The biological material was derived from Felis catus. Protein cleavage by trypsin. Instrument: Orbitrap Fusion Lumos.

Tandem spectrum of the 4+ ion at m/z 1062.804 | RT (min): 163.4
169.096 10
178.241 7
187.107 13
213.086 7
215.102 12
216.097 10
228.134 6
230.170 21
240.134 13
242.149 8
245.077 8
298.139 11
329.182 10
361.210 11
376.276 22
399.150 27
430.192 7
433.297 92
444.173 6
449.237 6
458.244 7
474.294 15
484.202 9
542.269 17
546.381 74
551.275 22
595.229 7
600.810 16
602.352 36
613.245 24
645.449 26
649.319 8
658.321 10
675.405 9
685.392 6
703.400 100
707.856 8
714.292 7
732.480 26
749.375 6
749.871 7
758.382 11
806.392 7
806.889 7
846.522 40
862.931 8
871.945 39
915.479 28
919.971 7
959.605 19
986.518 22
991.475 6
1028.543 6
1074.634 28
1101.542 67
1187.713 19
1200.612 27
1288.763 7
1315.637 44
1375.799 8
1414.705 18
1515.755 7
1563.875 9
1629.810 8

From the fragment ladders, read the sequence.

The precursor m/z of 1062.804 at charge 4+ translates to a neutral mass of 4247.187 Da.

We read the y series from the C-terminus, starting from water plus a proton (19.018):
y1 376.276: +357.258 = K(+229.16)
y2 433.297: +57.021 = G
y3 546.381: +113.084 = L/I
y4 645.449: +99.068 = V
y5 732.480: +87.031 = S
y6 846.522: +114.042 = N
y7 959.605: +113.083 = L/I
y8 1074.634: +115.029 = D
y9 1187.713: +113.079 = L/I
y10 1288.763: +101.050 = T
y11 1375.799: +87.036 = S
y13 1563.875: +188.076 = a gap, perhaps G + M, or S + T
Step from the final y ion to the whole peptide (MH+): 2684.32 = a gap of unknown composition

Beginning at a proton (1.007), read the b ions from the N-terminus:
b1 361.210: +360.203 = M with the terminal +229.16
b2 474.294: +113.084 = L/I
b3 602.352: +128.058 = Q
b4 703.400: +101.048 = T
b6 915.479: +212.079 = a gap, perhaps D + P
b7 986.518: +71.039 = A
b8 1101.542: +115.024 = D
b9 1200.612: +99.070 = V
b10 1315.637: +115.025 = D
b11 1414.705: +99.068 = V
b12 1515.755: +101.050 = T
b13 1629.810: +114.055 = N

From b 1629.810, y 1563.875 and the neutral mass: 1055.52 = a gap of unknown composition

Sequence with mass gaps: [TMT6plex]-MLQT{212.079}ADVDVTN{1055.52}{188.076}STLDLNSVLGK[TMT6plex]. L stands for leucine or isoleucine, which have the same mass.

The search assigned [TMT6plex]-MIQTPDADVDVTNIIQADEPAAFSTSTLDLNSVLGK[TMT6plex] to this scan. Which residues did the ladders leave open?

212.079 Da is PD, whose residues add up to 212.080.
1055.52 Da is IIQADEPAAF, whose residues add up to 1055.529.
188.076 Da is ST, whose residues add up to 188.080.
Total: 4247.192 Da calculated, 4247.187 Da from the precursor.

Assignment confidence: 0.99
Fragment assignments: [(169.096, "internal PA"), (187.107, "internal SV"), (213.086, "internal PD"), (215.102, "internal DV"), (216.097, "internal TN"), (228.134, "internal NI"), (230.170, "whole tag"), (240.134, "internal PAA"), (242.149, "internal IQ"), (245.077, "internal DE"), (298.139, "internal EPA"), (329.182, "internal TNI"), (361.210, "b1"), (376.276, "y1"), (399.150, "internal PDAD"), (430.192, "internal DVTN"), (433.297, "y2"), (444.173, "internal QADE"), (474.294, "b2"), (546.381, "y3"), (602.352, "b3"), (613.245, "internal PDADVD"), (645.449, "y4"), (675.405, "a4"), (685.392, "b4-H2O"), (703.400, "b4"), (732.480, "y5"), (846.522, "y6"), (915.479, "b6"), (959.605, "y7"), (986.518, "b7"), (1074.634, "y8"), (1101.542, "b8"), (1187.713, "y9"), (1200.612, "b9"), (1288.763, "y10"), (1315.637, "b10"), (1375.799, "y11"), (1414.705, "b11"), (1515.755, "b12"), (1563.875, "y13"), (1629.810, "b13")]